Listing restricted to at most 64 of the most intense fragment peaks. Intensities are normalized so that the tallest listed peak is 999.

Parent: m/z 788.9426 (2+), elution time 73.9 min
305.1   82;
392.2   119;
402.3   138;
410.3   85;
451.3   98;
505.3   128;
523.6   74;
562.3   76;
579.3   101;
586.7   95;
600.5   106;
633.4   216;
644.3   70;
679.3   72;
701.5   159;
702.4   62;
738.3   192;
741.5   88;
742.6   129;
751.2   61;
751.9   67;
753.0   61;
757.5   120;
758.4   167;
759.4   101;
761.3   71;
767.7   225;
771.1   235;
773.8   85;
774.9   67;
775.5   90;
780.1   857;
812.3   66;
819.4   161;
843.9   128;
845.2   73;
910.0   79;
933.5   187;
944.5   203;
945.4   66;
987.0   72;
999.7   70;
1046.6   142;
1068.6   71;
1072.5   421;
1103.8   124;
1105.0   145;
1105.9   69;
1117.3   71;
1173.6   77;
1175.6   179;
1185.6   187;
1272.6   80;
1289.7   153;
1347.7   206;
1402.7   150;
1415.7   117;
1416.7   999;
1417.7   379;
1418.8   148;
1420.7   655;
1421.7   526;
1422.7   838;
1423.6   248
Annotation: 402.3 (y3+), 644.3 (y5+), 758.4 (y6+), 944.5 (y7+), 1072.5 (y9+), 1185.6 (y10+), 392.2 (b1+), 505.3 (b2+), 562.3 (b3+), 633.4 (b4+), 819.4 (b5+), 933.5 (b6+), 1046.6 (b7+), 1175.6 (b8+), 1289.7 (b9+), 1402.7 (b10+), 1272.6 (b9-NH3+), 780.1 (prec-H2O++), 759.4 (y6+ 13C), 945.4 (y7+ 13C)
Candidates, best first:
1. (tmtpro)-SLGAWNLENLR, near certain
PTMs: a TMTpro tag on the N-terminus | Molecular formula: C64[13C]7H114N18[15N]2O20 | Bonds covered: 10 of 10 | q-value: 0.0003 | Protein: Nestin (NES, P48681) | Protein positions: 894-904 | Precursor neutral mass: 1575.871 Da

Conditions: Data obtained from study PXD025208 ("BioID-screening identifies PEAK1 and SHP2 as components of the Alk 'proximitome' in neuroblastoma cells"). Source species: Homo sapiens. Digestion: trypsin. The measurements used Orbitrap Fusion Lumos as the mass spectrometer and CID for fragmentation. MS2 resolution: low (0.5 m/z tolerance).